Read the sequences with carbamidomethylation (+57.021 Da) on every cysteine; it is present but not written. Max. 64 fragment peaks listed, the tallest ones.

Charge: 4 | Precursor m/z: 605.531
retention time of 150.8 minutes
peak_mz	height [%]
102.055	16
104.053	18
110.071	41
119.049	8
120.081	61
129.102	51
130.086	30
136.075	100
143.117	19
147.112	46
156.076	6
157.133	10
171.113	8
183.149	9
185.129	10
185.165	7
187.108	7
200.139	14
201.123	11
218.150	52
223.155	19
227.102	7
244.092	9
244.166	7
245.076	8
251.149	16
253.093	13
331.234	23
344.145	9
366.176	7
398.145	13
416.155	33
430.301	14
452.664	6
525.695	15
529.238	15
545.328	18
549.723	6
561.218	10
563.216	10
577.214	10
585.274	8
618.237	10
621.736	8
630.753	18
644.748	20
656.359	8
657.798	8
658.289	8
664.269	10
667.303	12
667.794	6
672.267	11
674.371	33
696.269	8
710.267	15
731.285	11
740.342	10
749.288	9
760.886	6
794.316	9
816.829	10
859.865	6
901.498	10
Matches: {"YDHLPENAFYMVGGIEDVLAK, carrying a potassium ion in place of a proton (+37.956 Da) at an undetermined site": "90%"}
Annotation: [(147.112, "y1"), (218.150, "y2"), (331.234, "y3"), (430.301, "y4"), (545.328, "y5"), (674.371, "y6"), (901.498, "y9"), (416.155, "b3"), (529.238, "b4"), (644.748, "b10++"), (710.267, "b11++"), (816.829, "b14++"), (129.102, "y1-H2O"), (130.086, "y1-NH3"), (200.139, "y2-H2O"), (201.123, "y2-NH3"), (656.359, "y6-H2O"), (398.145, "b3-H2O"), (143.117, "int GI-CO"), (157.133, "int LA-CO"), (171.113, "int GI"), (185.129, "int LA"), (223.155, "int HL-CO"), (245.076, "int ED"), (251.149, "int HL"), (253.093, "int DH"), (344.145, "int EDV"), (366.176, "int DHL"), (102.055, "Imm-E"), (104.053, "Imm-M"), (110.071, "Imm-H"), (120.081, "Imm-F"), (136.075, "Imm-Y")]

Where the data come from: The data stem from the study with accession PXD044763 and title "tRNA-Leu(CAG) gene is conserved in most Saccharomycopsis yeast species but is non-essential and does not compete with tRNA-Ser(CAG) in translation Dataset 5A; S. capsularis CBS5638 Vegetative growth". Species sampled: Saccharomycopsis capsularis. Digestion: trypsin. The instrument was Q Exactive, and the fragmentation method was HCD.